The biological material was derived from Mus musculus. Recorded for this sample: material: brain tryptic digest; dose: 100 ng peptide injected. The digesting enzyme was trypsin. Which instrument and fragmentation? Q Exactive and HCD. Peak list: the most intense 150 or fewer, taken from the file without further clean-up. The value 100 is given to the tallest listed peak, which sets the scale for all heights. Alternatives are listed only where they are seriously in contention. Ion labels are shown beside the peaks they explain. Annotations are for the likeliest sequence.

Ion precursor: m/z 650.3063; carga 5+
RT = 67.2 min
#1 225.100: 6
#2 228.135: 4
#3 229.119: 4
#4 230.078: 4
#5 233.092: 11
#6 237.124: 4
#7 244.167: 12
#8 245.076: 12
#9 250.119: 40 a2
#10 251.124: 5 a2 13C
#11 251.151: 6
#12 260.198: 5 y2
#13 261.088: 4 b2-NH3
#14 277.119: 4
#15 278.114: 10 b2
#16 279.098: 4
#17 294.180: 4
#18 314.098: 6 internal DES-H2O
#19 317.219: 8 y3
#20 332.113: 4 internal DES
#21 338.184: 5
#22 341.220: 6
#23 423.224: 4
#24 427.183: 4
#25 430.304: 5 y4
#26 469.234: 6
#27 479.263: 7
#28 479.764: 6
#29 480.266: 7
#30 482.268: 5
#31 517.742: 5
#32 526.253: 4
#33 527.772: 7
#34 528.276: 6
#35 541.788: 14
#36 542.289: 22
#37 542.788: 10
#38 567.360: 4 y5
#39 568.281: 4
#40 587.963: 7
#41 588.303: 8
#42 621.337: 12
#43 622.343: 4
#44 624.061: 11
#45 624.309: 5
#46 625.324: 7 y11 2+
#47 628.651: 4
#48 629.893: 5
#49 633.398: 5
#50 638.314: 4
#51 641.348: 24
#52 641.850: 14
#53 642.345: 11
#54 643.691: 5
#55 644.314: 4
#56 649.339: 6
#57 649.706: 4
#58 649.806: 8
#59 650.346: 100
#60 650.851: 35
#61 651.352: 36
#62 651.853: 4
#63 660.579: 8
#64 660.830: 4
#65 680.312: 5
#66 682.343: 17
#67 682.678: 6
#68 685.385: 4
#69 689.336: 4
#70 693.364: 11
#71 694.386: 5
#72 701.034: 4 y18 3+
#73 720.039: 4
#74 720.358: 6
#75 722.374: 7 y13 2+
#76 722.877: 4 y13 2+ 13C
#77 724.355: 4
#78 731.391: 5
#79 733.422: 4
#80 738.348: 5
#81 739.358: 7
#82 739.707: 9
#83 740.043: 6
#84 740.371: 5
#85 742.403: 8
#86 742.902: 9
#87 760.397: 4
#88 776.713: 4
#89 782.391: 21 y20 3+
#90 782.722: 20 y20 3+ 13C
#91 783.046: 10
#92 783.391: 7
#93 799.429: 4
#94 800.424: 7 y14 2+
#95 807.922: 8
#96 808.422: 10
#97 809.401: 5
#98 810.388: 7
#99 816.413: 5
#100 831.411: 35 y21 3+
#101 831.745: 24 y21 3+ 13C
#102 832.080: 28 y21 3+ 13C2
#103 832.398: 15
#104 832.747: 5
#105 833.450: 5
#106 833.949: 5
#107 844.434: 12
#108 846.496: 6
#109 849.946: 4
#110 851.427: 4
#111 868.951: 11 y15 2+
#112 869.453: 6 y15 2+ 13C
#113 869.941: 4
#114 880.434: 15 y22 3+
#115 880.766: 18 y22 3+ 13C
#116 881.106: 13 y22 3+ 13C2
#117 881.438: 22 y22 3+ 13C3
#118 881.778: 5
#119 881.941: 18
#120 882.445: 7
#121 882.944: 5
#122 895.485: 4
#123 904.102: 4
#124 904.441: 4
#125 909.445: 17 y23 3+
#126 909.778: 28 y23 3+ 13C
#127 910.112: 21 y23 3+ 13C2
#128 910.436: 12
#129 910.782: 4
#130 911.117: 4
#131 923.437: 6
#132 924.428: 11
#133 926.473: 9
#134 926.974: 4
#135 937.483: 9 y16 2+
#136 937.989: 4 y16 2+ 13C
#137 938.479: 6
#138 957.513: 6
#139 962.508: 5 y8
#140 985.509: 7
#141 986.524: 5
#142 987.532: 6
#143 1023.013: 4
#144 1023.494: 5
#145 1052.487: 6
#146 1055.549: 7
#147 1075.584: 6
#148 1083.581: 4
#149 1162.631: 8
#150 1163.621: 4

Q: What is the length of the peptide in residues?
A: Residue count: 27.

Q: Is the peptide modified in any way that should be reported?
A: Modifications to report: none.

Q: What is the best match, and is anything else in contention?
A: NYDESFFEDQVHHRPPASEYTMHLGLK (prob. 99%)

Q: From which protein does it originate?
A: Catenin delta-2 (Ctnnd2, O35927), residues 1188 to 1214.

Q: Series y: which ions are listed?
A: y2, y3, y4, y5, y8, y11, y13, y14, y15, y16, y18, y20, y21, y22 and y23.

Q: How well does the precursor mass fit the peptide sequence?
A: Theory gives m/z 650.3039; the error is then +3.8 ppm.